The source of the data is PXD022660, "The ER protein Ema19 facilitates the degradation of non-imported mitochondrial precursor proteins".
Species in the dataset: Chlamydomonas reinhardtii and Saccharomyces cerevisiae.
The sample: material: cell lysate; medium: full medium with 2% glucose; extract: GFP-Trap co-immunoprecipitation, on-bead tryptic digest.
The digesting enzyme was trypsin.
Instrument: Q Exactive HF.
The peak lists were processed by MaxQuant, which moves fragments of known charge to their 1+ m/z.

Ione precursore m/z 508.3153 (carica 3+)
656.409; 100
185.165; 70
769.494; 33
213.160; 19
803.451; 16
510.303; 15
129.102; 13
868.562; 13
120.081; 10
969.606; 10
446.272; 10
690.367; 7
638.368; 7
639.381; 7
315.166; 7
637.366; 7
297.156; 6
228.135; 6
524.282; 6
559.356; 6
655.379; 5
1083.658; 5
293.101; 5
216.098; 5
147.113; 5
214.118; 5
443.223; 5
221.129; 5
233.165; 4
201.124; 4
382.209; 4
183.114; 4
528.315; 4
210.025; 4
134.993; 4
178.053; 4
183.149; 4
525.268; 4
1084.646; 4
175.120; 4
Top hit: VIGAVNTVIPLGNKK (prob. 99%)
Formula: C69H123N19O19; Monoisotopic mass: 1521.9243 Da; Mass error: -0.1 ppm; Share of listed intensity explained: 79%; Protein: Pentafunctional AROM polypeptide (ARO1, P08566); Stretches of unproven order: V1-I2, G3-V5, G12-K14
Fragment assignments: 656.41: y(6) | 185.17: a(2) | 769.49: y(7) | 213.16: b(2) | 510.30: internal PLGNK | 129.10: y(1)-H2O | 868.56: y(8) | 969.61: y(9) | 446.27: y(4) | 639.38: y(6)-NH3 | 315.17: internal VNT | 637.37: b(7)-H2O | 297.16: internal VNT-H2O | 228.14: internal GAV | 559.36: y(5) | 655.38: b(7) | 1083.66: y(10) | 216.10: internal NT | 147.11: y(1) | 214.12: internal VN | 201.12: internal TV | 382.21: internal PLGN | 183.11: internal TV-H2O